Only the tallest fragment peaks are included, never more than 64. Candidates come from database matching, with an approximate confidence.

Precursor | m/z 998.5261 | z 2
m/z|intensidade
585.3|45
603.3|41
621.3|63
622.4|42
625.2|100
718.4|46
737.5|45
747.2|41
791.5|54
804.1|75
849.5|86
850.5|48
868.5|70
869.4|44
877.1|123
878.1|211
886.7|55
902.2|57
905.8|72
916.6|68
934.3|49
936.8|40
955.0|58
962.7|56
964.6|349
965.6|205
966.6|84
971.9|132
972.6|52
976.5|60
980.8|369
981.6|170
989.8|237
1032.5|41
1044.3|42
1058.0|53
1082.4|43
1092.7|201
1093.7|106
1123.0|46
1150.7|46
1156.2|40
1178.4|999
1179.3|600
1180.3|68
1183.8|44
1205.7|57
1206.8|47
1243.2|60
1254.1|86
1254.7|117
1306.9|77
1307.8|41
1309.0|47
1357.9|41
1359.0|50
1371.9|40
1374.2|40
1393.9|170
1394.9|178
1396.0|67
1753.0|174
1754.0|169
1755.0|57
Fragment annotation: 964.6 [y8], 1092.7 [y9 +K], 1205.7 [y10 +L], 1306.9 [y11 +T], 1393.9 [y12 +S], 804.1 [y15²⁺ +GGV], 1754.0 [y16 +F], 934.3 [y17²⁺ +L], 791.5 [b8], 1032.5 [b10 +LK], 1371.9 [b13 +PLE], 1753.0 [b16 +SYM], 877.1 [b16²⁺], 737.5 [y6-NH3], 849.5 [y7-H2O], 585.3 [b6-H2O], 886.7 [b9-H2O], 989.8 [parent-H2O²⁺], 965.6 [y8 iso1], 1093.7 [y9 iso1], 1206.8 [y10 iso1], 1307.8 [y11 iso1], 1394.9 [y12 iso1], 1755.0 [y16 iso1]
Interpretation: ELFGGVSTLKPLESYMPK [99%]
Calculated mass: 1995.0387 Da
Matched intensity: 38%
Protein match: Uncharacterized protein (CHLRE_06g308850v5, A0A2K3DRI2)
Protein positions: 114-131
Taxon: Chlamydomonas reinhardtii
Measured neutral mass: 1995.038 Da

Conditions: This one is from Chlamydomonas reinhardtii. The sample: run type: fraction series; strain: UTEX 2337 (cell wall-less); material: whole cells; extract: nuclear extract (CelLytic PN kit); method: size exclusion fractionation (BioSep-SEC-s4000), Orbitrap Fusion; fraction: 27. enzyme=trypsin. Fragments were measured at unit resolution, so match them within 0.5 m/z.